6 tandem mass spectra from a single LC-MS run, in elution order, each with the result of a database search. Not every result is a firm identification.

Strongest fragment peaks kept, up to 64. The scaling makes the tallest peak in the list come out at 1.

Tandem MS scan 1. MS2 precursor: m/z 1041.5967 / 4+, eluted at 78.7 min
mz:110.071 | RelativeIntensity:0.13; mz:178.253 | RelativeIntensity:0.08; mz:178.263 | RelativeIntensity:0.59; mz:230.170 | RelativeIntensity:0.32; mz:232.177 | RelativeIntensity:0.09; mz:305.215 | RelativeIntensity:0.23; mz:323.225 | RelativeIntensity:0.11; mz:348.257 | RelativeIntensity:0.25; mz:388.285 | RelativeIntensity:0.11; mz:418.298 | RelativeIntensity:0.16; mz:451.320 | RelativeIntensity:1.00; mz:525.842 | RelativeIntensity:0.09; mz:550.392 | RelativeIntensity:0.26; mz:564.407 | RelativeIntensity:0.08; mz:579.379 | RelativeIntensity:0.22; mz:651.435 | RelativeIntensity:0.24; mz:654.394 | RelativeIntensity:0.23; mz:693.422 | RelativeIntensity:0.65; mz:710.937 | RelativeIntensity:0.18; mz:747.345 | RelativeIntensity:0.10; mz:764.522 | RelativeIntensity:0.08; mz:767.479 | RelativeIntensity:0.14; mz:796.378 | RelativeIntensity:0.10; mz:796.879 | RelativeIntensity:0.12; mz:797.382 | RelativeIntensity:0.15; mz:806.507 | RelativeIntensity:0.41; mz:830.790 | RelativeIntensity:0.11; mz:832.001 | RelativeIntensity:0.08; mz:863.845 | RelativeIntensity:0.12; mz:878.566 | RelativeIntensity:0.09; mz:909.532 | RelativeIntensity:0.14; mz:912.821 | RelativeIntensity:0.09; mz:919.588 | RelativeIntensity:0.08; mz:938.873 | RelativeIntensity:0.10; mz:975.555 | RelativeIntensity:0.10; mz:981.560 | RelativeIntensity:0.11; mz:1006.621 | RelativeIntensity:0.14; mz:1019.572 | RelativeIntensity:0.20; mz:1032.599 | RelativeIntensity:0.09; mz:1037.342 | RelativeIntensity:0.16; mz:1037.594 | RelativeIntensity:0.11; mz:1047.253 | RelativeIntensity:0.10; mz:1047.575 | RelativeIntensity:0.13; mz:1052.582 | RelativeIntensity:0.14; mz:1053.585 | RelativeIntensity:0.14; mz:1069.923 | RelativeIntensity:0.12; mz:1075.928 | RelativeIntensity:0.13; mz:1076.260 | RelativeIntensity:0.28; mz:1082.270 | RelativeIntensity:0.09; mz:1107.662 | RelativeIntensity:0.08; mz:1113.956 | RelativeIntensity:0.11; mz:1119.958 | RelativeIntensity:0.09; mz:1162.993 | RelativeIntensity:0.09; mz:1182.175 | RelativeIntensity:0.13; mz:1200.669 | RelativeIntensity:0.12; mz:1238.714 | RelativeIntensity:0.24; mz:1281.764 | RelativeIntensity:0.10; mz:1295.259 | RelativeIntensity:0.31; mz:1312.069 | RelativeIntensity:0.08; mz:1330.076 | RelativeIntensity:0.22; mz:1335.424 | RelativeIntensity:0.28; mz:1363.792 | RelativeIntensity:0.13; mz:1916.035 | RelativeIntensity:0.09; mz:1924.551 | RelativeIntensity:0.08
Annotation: [(451.320, "y1"), (579.379, "y2"), (693.422, "y3"), (806.507, "y4"), (919.588, "y5"), (1006.621, "y6"), (1107.662, "y7"), (1200.669, "y18++"), (525.842, "b4++"), (654.394, "b6++"), (710.937, "b7++"), (767.479, "b8++"), (832.001, "b9++"), (1182.175, "b15++"), (1238.714, "b16++"), (1295.259, "b17++"), (863.845, "b17+++"), (1363.792, "b18++"), (909.532, "b18+++"), (1019.572, "b21+++"), (1082.270, "b23+++"), (1119.958, "b24+++"), (981.560, "b12-H2O++"), (1037.342, "parent-NH3++++"), (110.071, "imm(H)"), (305.215, "intact tag"), (1037.594, "parent-NH3++++ iso1")]
Interpretation: (tmtpro)-K(tmtpro)LAEQELIETSERVQLLHSQN(deam)TSLINQK(tmtpro), possible; or (tmtpro)-K(tmtpro)LAEQELIETSERVQLLHSQNTSLINQK(tmtpro) at M+1, unlikely; or (tmtpro)-K(tmtpro)LAEQELIETSERVQLLHSQ(deam)NTSLINQK(tmtpro), unlikely
The extra dalton could be deamidation or an isotope peak.

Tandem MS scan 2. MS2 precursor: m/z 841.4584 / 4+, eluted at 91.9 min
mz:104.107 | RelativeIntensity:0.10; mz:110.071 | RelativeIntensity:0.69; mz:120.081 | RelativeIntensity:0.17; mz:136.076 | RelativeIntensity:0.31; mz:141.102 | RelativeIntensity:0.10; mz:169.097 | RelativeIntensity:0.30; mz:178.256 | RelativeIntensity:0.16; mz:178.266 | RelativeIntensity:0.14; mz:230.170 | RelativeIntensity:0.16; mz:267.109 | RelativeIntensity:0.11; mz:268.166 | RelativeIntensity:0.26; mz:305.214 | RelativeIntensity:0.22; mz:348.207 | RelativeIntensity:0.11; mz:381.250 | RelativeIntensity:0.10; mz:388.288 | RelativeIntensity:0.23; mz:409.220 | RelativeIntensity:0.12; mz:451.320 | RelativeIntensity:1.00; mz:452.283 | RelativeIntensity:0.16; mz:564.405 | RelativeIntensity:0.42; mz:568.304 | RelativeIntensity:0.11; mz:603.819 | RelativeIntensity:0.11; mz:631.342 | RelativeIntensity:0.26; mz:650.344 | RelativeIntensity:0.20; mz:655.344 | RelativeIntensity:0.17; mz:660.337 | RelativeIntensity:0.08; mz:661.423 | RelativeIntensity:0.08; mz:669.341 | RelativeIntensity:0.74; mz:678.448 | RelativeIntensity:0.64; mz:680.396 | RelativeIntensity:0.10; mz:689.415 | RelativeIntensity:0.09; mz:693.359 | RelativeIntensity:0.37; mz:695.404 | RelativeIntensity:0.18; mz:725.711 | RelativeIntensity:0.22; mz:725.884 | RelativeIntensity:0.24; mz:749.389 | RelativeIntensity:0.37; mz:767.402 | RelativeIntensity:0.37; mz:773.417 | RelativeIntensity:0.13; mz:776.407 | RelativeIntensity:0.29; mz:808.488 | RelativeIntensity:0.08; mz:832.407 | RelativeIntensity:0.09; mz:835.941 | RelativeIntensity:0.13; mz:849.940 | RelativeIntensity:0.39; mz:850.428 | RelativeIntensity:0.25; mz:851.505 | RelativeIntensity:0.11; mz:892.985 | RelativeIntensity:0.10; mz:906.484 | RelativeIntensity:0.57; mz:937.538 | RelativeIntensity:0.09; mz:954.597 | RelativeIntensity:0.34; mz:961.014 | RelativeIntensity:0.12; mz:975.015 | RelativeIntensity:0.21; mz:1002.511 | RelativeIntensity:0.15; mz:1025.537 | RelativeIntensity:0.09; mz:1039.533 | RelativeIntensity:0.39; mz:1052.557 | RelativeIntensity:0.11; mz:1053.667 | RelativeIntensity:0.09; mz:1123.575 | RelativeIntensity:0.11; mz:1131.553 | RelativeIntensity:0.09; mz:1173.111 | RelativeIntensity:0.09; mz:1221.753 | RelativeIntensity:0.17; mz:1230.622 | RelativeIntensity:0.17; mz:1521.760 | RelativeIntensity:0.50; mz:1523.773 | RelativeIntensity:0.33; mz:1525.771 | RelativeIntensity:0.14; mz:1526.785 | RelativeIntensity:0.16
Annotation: [(451.320, "y1"), (564.405, "y2"), (678.448, "y3"), (954.597, "y5"), (1053.667, "y6"), (1221.753, "y8"), (695.404, "b3"), (348.207, "b3++"), (808.488, "b4"), (937.538, "b5"), (1052.557, "b6"), (661.423, "y3-NH3"), (268.166, "int PAV"), (381.250, "int PAVL"), (110.071, "imm(H)"), (120.081, "imm(F)"), (136.076, "imm(Y)"), (305.214, "intact tag")]
Interpretation: FDK(tmtpro)IEDM(ox)AMLTFLHEPAVLYNLK(tmtpro), possible; or FDK(tmtpro)IEDMAM(ox)LTFLHEPAVLYNLK(tmtpro), possible; or FDK(tmtpro)IEDMAMLTFLH(ox)EPAVLYNLK(tmtpro), unlikely
Same sequence; the site is what is uncertain.

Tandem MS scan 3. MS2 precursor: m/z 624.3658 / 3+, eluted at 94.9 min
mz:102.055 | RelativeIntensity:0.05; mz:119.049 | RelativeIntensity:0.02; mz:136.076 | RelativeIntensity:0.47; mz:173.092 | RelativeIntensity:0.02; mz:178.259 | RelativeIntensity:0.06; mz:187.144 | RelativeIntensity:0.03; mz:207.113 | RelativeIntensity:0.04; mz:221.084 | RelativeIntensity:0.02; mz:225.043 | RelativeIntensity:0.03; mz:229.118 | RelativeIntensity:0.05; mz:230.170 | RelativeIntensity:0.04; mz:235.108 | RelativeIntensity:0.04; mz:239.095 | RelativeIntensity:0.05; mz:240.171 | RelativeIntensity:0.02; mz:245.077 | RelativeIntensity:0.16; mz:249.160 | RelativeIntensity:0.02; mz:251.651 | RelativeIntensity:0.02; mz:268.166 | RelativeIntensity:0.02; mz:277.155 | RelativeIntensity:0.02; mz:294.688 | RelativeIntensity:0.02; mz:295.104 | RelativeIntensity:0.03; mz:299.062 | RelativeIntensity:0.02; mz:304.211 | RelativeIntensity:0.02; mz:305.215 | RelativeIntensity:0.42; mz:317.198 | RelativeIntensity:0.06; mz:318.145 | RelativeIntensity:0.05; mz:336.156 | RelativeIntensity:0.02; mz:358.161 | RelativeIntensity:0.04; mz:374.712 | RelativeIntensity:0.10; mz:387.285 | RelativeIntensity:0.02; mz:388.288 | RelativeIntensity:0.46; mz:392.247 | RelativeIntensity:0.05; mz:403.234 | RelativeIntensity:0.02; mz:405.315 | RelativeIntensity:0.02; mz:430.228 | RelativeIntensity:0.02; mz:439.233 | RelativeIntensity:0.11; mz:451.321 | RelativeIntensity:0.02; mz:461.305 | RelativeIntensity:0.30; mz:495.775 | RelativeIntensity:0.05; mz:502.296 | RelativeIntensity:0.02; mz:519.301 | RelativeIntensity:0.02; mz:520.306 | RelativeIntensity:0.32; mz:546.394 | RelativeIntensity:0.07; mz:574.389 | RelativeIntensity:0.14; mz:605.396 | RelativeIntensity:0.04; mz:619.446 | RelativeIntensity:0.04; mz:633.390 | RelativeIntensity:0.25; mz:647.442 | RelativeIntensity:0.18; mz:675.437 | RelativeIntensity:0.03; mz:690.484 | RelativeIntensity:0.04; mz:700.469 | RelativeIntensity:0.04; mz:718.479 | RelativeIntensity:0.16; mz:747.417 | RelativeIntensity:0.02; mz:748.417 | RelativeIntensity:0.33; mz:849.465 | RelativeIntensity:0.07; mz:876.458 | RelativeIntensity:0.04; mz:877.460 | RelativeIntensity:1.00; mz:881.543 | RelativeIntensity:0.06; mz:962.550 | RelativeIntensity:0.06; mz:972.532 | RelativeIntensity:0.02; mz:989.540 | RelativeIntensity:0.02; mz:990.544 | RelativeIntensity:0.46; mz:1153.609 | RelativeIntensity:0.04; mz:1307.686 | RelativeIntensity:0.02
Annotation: [(451.321, "y1"), (647.442, "y3"), (718.479, "y4"), (881.543, "y5"), (392.247, "b1"), (520.306, "b2"), (633.390, "b3"), (748.417, "b4"), (877.460, "b5"), (990.544, "b6"), (1153.609, "b7"), (1307.686, "b9"), (546.394, "y2-H2O"), (700.469, "y4-H2O"), (502.296, "b2-H2O"), (972.532, "b6-H2O"), (605.396, "a3"), (849.465, "a5"), (962.550, "a6"), (207.113, "int YA-CO"), (229.118, "int ID"), (235.108, "int YA"), (245.077, "int DE"), (249.160, "int LY-CO"), (268.166, "int AT(-h2o)I"), (277.155, "int LY"), (318.145, "int YAT(-h2o)"), (358.161, "int IDE"), (102.055, "imm(E)"), (136.076, "imm(Y)"), (305.215, "intact tag")]
Interpretation: (tmtpro)-SQIDELYAT(-h2o)IK(tmtpro), likely

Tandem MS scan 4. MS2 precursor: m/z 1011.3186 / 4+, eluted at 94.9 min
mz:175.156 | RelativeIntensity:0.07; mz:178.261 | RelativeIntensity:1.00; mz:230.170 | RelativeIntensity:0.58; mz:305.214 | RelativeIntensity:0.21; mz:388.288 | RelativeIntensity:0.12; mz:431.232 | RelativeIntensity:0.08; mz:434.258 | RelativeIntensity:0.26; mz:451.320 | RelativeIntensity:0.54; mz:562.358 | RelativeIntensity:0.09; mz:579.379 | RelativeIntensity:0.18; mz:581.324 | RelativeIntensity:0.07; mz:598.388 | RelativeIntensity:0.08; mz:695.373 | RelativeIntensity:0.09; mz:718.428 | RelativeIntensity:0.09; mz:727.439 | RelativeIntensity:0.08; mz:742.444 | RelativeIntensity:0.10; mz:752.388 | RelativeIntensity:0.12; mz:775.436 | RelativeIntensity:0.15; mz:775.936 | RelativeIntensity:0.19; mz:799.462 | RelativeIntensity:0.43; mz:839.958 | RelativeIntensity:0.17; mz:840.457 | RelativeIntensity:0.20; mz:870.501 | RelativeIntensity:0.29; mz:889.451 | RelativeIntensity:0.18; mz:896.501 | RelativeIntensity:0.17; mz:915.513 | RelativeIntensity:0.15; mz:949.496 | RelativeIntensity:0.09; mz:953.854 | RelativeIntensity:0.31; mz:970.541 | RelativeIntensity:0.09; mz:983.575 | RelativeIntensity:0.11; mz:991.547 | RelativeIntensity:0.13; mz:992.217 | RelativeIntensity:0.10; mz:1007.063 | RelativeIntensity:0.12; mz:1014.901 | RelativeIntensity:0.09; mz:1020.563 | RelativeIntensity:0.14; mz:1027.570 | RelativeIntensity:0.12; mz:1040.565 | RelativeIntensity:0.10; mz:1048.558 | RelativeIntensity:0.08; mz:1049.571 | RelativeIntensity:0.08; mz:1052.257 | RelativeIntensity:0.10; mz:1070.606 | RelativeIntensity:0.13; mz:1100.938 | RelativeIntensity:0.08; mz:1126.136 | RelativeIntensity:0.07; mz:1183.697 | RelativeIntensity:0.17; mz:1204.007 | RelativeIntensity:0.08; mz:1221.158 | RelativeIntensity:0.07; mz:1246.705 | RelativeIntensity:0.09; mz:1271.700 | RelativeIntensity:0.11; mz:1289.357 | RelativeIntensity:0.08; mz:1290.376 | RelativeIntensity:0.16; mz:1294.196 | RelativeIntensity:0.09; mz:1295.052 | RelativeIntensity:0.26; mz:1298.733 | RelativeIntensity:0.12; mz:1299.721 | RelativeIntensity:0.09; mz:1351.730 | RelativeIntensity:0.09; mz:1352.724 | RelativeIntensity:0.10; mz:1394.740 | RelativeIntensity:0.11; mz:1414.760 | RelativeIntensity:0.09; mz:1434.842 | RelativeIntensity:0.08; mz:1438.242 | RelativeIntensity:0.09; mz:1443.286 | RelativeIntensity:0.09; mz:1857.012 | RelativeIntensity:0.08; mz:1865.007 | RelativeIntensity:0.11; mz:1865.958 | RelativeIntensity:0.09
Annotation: [(451.320, "y1"), (579.379, "y2"), (742.444, "y3"), (799.462, "y4"), (870.501, "y5"), (983.575, "y6"), (1070.606, "y7"), (1183.697, "y8"), (1298.733, "y9"), (1246.705, "y17++"), (434.258, "b1"), (581.324, "b2"), (695.373, "b4"), (752.388, "b5"), (889.451, "b6"), (1434.842, "b8"), (775.436, "b9++"), (839.958, "b10++"), (896.501, "b11++"), (562.358, "y2-NH3"), (1040.565, "b14-NH3++"), (305.214, "intact tag"), (775.936, "b9++ iso1"), (840.457, "b10++ iso1")]
Interpretation: (tmtpro)-EFGGGHIK(tmtpro)DELFGTVK(tmtpro)DDLSLAGYQK(tmtpro) at M+1, confident

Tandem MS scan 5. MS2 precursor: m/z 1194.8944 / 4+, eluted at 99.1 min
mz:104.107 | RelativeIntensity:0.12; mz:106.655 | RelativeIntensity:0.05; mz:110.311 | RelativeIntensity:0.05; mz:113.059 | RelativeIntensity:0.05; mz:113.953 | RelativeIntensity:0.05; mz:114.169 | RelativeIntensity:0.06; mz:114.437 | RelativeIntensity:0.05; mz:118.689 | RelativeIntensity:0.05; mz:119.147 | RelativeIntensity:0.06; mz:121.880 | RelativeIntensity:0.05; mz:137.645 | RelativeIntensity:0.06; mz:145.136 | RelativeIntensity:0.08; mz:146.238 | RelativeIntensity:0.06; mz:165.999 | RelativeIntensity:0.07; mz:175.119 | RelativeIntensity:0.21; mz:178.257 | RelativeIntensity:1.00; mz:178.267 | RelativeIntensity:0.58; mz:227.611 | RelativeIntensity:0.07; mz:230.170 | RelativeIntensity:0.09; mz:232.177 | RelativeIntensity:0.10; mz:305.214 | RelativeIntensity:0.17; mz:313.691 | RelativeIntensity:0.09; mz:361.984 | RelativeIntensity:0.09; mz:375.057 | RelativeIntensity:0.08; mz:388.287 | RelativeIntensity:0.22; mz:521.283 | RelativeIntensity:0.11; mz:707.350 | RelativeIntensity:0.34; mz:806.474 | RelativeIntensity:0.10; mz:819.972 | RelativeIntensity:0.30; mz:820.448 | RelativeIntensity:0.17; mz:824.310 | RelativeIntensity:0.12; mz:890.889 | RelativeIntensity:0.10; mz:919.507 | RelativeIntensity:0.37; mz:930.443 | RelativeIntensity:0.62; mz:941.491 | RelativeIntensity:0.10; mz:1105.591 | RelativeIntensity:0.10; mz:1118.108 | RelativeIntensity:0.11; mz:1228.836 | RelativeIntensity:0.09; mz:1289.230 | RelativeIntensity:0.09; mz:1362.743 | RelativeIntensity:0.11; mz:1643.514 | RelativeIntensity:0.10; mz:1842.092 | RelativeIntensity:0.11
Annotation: [(175.119, "y1"), (930.443, "y8"), (1362.743, "y9"), (941.491, "y13++"), (521.283, "b2"), (707.350, "b4"), (820.448, "b5"), (919.507, "b6"), (1105.591, "b7"), (819.972, "b9++"), (305.214, "intact tag")]
Interpretation: (tmtpro)-ESADLVWTK(tmtpro)PLSDGGSPILGYVVEYQK(tmtpro)PGTAQWDR at M+1, probable

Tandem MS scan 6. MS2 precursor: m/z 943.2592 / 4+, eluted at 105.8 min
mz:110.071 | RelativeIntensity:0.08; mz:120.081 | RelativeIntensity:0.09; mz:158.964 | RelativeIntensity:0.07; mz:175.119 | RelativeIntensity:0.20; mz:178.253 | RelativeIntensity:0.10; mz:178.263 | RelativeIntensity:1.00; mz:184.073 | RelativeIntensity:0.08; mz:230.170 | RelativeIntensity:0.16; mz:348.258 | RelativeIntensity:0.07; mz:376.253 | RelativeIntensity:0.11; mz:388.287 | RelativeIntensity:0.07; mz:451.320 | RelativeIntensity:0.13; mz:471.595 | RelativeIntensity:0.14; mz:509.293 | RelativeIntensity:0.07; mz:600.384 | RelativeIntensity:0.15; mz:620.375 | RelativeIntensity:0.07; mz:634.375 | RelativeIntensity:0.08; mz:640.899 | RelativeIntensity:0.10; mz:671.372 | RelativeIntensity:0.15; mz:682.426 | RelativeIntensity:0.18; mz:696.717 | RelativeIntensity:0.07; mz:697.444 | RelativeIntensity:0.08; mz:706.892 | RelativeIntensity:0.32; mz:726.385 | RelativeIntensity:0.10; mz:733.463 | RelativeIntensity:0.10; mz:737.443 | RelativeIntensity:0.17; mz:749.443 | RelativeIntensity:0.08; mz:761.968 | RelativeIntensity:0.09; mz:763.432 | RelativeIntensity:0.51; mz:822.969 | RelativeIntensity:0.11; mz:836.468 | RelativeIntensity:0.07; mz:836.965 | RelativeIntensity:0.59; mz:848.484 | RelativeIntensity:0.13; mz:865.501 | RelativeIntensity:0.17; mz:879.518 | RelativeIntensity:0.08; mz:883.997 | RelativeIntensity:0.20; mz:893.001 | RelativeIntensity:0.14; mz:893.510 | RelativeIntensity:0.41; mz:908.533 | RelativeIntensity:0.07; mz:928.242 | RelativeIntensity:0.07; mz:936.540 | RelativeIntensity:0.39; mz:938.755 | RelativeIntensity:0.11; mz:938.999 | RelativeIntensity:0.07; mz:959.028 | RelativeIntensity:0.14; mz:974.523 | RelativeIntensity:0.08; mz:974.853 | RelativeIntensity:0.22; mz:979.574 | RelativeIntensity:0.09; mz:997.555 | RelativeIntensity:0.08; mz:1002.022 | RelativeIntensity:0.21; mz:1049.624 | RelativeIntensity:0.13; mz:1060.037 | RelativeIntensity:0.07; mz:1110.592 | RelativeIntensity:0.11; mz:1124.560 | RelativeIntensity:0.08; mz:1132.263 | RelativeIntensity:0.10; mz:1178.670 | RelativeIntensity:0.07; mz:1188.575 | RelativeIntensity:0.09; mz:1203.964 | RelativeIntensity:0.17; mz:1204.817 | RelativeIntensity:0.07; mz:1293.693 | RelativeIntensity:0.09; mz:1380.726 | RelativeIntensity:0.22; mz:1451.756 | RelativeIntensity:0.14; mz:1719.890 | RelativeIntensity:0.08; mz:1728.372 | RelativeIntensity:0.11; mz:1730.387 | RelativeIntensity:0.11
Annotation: [(175.119, "y1"), (600.384, "y5"), (737.443, "y6"), (865.501, "y7"), (936.540, "y8"), (1049.624, "y9"), (1178.670, "y10"), (1293.693, "y11"), (1380.726, "y12"), (1451.756, "y13"), (726.385, "y13++"), (634.375, "b3"), (671.372, "b6++"), (706.892, "b7++"), (763.432, "b8++"), (836.965, "b9++"), (893.510, "b10++"), (959.028, "b11++"), (938.755, "parent-NH3++++"), (110.071, "imm(H)"), (120.081, "imm(F)"), (938.999, "parent-NH3++++ iso1")]
Interpretation: (tmtpro)-TIDC(cam)K(tmtpro)DAIFIMTSNVASDEIAQHALQLR at M+1, probable

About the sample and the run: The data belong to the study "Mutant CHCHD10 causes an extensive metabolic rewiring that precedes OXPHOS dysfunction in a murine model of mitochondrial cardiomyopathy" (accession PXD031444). The sample was sourced from Mus musculus. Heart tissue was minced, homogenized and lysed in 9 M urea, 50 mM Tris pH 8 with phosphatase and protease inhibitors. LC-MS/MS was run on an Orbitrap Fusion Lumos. Conditions of this sample: material: heart. The enzyme used for digestion was trypsin. Spectra from Orbitrap Fusion Lumos, fragmentation method HCD.